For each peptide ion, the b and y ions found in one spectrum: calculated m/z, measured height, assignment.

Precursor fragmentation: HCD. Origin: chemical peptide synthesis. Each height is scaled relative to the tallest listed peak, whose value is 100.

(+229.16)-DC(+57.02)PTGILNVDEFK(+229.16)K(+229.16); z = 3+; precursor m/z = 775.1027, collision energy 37
345.197 : 70 (b1)
367.270 : 6 (y2(2+))
376.276 : 45 (y1)
440.805 : 29 (y3(2+))
505.228 : 57 (b2)
505.326 : 100 (y4(2+))
562.839 : 18 (y5(2+))
602.281 : 7 (b3)
612.374 : 13 (y6(2+))
669.395 : 19 (y7(2+))
703.328 : 19 (b4)
725.937 : 20 (y8(2+))
733.534 : 17 (y2)
760.350 : 69 (b5)
782.479 : 6 (y9(2+))
810.990 : 12 (y10(2+))
861.514 : 8 (y11(2+))
873.434 : 64 (b6)
880.602 : 16 (y3)
910.040 : 35 (y12(2+))
974.516 : 12 (b13(2+))
986.518 : 24 (b7)
990.055 : 16 (y13(2+))
1009.645 : 19 (y4)
1100.561 : 22 (b8)
1124.672 : 33 (y5)
1199.629 : 8 (b9)
1223.740 : 11 (y6)
1314.656 : 27 (b10)
1337.783 : 17 (y7)
1443.699 : 7 (b11)
1450.867 : 14 (y8)
1563.951 : 2 (y9)
1590.767 : 3 (b12)
1620.973 : 3 (y10)
1722.020 : 1 (y11)
1819.073 : 1 (y12)

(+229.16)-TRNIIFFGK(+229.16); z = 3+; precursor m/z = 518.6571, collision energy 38
244.163 : 22 (b2(2+))
290.686 : 8 (y3(2+))
301.185 : 54 (b3(2+))
331.218 : 3 (b1)
357.727 : 45 (b4(2+))
364.221 : 2 (y4(2+))
376.276 : 18 (y1)
414.269 : 49 (b5(2+))
433.297 : 100 (y2)
487.319 : 5 (b2)
487.803 : 39 (b6(2+))
561.337 : 11 (b7(2+))
580.366 : 70 (y3)
589.848 : 3 (b8(2+))
601.362 : 3 (b3)
612.377 : 2 (y8(2+))
714.446 : 8 (b4)
727.434 : 55 (y4)
827.530 : 9 (b5)
840.518 : 8 (y5)
953.602 : 2 (y6)
974.598 : 6 (b6)
1067.645 : 1 (y7)
1121.667 : 2 (b7)
1178.688 : 1 (b8)

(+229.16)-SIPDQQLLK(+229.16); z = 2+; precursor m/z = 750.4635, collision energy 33
317.202 : 64 (b1)
376.276 : 57 (y1)
430.286 : 100 (b2)
489.360 : 27 (y2)
535.824 : 6 (y7(2+))
592.366 : 5 (y8(2+))
602.444 : 16 (y3)
642.366 : 47 (b4)
730.502 : 11 (y4)
770.425 : 8 (b5)
858.561 : 37 (y5)
898.483 : 12 (b6)
973.588 : 7 (y6)
1011.567 : 10 (b7)
1070.641 : 88 (y7)
1124.651 : 11 (b8)
1183.725 : 8 (y8)

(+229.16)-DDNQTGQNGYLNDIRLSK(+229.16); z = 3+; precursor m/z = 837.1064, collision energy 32
345.197 : 7 (b1)
366.750 : 3 (y4(2+))
376.276 : 8 (y1)
423.292 : 100 (y5(2+))
460.224 : 17 (b2)
463.308 : 7 (y2)
480.806 : 1 (y6(2+))
574.267 : 4 (b3)
576.392 : 7 (y3)
594.369 : 1 (y8(2+))
702.326 : 6 (b4)
704.411 : 3 (y10(2+))
761.433 : 4 (y11(2+))
803.373 : 4 (b5)
845.577 : 4 (y5)
853.973 : 6 (y13(2+))
860.395 : 3 (b6)
904.497 : 6 (y14(2+))
967.464 : 1 (b15(2+))
988.453 : 3 (b7)
1025.548 : 10 (y16(2+))
1083.061 : 3 (y17(2+))
1664.735 : 3 (b13)

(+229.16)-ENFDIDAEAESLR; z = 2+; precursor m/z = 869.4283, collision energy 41
175.119 : 100 (y1)
288.203 : 21 (y2)
359.213 : 34 (b1)
375.235 : 31 (y3)
473.256 : 24 (b2)
504.278 : 8 (y4)
575.315 : 28 (y5)
620.324 : 19 (b3)
735.351 : 79 (b4)
775.394 : 74 (y7)
848.435 : 14 (b5)
963.462 : 38 (b6)
1003.505 : 32 (y9)
1034.499 : 14 (b7)
1118.532 : 10 (y10)
1163.542 : 9 (b8)